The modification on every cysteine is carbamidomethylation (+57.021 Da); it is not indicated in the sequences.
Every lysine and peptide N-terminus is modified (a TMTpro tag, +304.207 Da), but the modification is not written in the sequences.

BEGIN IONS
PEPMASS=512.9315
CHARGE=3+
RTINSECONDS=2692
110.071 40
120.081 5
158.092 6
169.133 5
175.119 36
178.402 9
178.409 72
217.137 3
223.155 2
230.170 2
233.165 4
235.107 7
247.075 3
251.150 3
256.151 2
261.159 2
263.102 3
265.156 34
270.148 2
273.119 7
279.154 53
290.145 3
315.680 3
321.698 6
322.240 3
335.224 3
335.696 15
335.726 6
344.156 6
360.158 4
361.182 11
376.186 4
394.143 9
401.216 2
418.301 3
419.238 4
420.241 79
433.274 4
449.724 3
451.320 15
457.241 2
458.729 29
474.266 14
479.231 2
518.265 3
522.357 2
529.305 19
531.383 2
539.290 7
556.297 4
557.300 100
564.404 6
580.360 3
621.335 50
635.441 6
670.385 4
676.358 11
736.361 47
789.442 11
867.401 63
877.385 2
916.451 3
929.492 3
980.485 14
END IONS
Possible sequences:
1) DHLMDFLADR (confidence 0.99)
PTMs: only the fixed ones
Formula: C61[13C]7H106N16[15N]2O20S
Calculated mass: 1535.7727 Da
Bonds covered: 9 of 9
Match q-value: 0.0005
Source protein: Complement component 1 Q subcomponent-binding protein, mitochondrial (C1QBP, Q07021)
Taxon: Homo sapiens
Precursor neutral mass: 1535.773 Da
Specificity: one end was not made by the enzyme
Order taken from the database: none
Peak labels: 110.07 (H immonium); 120.08 (F immonium); 158.09 (y1-NH3); 175.12 (y1); 223.16 (internal HL-CO); 233.17 (internal FL-CO); 235.11 (internal DF-CO); 247.08 (internal MD); 251.15 (internal HL); 261.16 (internal FL); 263.10 (internal DF); 270.15 (b2-H2O++); 273.12 (y2-NH3); 279.15 (b2++); 290.15 (y2); 335.70 (b3++); 344.16 (y3-NH3); 360.16 (internal LMD); 361.18 (y3); 376.19 (internal DFL); 394.14 (internal MDF); 401.22 (b4++); 420.24 (b1); 449.72 (b5-H2O++); 457.24 (y4-NH3); 458.73 (b5++); 474.27 (y4); 529.31 (a2); 539.29 (b2-H2O); 557.30 (b2); 621.34 (y5); 670.39 (b3); 736.36 (y6); 867.40 (y7); 916.45 (b5); 980.49 (y8)

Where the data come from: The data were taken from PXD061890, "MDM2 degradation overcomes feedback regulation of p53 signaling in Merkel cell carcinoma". This sample is of Homo sapiens origin. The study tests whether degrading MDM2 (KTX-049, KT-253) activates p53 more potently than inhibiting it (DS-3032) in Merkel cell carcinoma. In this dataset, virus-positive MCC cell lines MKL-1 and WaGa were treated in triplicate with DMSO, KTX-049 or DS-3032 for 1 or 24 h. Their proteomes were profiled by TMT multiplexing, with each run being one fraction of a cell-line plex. Proteins were proteolysed with trypsin. Instrument = Orbitrap Fusion Lumos; fragmentation = HCD.